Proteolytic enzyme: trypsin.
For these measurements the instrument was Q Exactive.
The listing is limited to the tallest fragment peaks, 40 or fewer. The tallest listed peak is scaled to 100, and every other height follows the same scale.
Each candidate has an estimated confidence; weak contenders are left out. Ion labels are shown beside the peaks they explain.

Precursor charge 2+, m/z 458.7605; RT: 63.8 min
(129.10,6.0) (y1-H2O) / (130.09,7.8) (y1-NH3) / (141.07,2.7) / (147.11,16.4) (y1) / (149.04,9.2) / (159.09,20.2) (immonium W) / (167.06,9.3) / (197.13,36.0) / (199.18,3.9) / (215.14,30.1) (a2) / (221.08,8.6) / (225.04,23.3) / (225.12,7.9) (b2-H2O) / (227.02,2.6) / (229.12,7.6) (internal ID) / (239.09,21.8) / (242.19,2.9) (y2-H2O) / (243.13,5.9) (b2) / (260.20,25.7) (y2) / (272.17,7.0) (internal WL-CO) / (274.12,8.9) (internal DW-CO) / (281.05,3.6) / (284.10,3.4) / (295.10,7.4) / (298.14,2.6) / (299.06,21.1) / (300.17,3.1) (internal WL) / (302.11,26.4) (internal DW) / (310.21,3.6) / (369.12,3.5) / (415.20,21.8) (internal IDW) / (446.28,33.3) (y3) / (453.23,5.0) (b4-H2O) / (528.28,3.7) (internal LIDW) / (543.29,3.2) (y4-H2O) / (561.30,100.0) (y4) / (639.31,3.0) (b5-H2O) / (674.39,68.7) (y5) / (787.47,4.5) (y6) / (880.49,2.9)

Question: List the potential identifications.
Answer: ELIDWLK (confident)